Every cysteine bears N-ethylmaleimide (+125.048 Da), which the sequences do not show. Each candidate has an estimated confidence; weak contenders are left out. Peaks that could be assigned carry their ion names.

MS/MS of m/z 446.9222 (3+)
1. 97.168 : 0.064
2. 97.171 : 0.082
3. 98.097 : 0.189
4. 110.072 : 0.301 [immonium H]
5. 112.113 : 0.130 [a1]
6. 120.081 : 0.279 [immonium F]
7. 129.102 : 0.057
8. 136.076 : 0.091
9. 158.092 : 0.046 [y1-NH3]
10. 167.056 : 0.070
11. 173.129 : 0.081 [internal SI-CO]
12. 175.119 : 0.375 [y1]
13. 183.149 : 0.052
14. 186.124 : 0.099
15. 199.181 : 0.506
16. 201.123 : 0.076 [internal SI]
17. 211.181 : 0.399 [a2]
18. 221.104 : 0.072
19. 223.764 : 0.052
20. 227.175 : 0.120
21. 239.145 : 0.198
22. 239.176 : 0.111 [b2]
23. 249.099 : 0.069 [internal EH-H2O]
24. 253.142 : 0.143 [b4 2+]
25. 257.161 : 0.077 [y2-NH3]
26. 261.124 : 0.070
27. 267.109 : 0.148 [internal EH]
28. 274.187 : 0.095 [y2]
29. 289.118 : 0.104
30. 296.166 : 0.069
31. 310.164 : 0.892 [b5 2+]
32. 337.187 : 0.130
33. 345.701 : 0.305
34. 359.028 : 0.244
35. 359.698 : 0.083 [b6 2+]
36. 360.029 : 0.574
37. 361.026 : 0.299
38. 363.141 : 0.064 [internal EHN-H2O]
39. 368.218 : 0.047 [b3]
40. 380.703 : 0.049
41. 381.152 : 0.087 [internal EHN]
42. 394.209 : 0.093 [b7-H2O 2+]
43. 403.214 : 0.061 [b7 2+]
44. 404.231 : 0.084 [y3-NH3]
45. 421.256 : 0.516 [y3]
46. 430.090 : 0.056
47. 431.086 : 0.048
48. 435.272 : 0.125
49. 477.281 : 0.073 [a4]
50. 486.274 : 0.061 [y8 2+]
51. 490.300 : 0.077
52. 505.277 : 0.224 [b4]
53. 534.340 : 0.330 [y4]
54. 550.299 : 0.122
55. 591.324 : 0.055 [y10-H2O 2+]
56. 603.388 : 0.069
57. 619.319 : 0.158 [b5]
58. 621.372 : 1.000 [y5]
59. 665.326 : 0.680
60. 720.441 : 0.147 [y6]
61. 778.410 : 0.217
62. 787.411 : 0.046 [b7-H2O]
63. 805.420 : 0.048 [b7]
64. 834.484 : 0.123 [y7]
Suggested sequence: [+26.0157]-LVEHNVSIFVR (confidence 0.85)
Modifications: an acetaldehyde adduct on the N-terminus | Precursor error: -0.6 ppm | Intensity explained: 57% | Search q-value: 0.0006 | Precursor neutral mass: 1337.745 Da | Residues the ladder does not order: L1-V2

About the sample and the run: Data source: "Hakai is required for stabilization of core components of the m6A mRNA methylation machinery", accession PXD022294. The sample analysed here came from Drosophila melanogaster. Experimental condition: strain: S2R+; material: cells; genotype: control knockdown (lacZ dsRNA). The digesting enzyme was trypsin. Instrument: Q Exactive Plus, HCD.